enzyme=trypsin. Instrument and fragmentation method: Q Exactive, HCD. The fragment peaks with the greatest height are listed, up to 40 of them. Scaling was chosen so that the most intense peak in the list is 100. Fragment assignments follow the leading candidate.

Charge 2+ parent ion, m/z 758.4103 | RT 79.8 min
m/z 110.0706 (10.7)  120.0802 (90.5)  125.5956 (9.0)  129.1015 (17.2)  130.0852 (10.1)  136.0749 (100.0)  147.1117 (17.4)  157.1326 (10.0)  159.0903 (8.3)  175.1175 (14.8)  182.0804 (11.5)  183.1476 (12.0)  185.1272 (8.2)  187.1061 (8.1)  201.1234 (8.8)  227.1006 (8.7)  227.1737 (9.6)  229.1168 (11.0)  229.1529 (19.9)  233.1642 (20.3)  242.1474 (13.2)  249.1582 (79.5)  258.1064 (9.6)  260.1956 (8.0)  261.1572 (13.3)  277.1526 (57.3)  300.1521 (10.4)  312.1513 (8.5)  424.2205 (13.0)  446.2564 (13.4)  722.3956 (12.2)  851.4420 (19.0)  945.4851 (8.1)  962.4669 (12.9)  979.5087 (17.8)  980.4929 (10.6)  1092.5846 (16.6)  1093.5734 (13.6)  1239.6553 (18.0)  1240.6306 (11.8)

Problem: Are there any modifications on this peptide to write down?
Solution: No, there is none to report.

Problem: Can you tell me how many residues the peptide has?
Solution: Length: 12 residues.

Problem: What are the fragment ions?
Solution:
120.0802	imm. F
129.1015	y1-H2O
130.0852	y1-NH3
136.0749	imm. Y
147.1117	y1
157.1326	int(AI-CO)
185.1272	int(AI)
201.1234	int(LD-CO)
229.1168	int(LD)
233.1642	int(LF-CO)
242.1474	int(LQ)
249.1582	a2
258.1064	int(QE)
260.1956	y2
261.1572	int(LF)
277.1526	b2
300.1521	int(LDA)
424.2205	b3
446.2564	y4
722.3956	y6
851.4420	y7
962.4669	y8-NH3
979.5087	y8
1092.5846	y9
1239.6553	y10

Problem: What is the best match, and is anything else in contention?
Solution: YLFLQEYLDAIK - high

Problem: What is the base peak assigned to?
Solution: The peak at m/z 136.0749 is imm. Y: the immonium ion of tyrosine.

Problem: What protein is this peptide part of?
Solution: Serpin B3 (SERPINB3, P29508), residues 113 to 124.

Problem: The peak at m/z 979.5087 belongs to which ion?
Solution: The peak at m/z 979.5087 is y8: the last 8 residues (QEYLDAIK), charge 1+.

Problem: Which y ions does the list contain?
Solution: y1, y2, y4, y6, y7, y8, y9 and y10.